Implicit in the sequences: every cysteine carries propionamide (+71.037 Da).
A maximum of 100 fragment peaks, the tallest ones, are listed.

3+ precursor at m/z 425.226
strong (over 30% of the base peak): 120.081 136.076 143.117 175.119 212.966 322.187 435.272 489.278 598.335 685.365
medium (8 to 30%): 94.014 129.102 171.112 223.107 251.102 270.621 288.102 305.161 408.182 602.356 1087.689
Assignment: GLGM(ox)TLSYLFR (firm, 99%)
Modified residues: oxidation on M4; Cleavages seen: 6 of 10; Residues the ladder does not order: G1-L2, G3-L6
Peak identities: [(120.081, "immonium F"), (136.076, "immonium Y"), (143.117, "a2+"), (171.112, "b2+"), (175.119, "y1+"), (223.107, "int SY-CO"), (251.102, "int SY"), (305.161, "y2-NH3+"), (322.187, "y2+"), (435.272, "y3+"), (598.335, "y4+"), (685.365, "y5+")]

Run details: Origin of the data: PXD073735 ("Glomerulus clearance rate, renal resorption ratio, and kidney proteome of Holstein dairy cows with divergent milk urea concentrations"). Species of origin: Bos taurus. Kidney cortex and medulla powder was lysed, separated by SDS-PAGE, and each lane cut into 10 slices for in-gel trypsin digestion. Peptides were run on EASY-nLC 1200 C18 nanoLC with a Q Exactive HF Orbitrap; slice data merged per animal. The sample: strain: German Holstein; material: kidney cortex and medulla; medium: total mixed ration, 15% crude protein. The enzyme used for digestion was trypsin. The mass spectrometer used for acquisition was Q Exactive HF.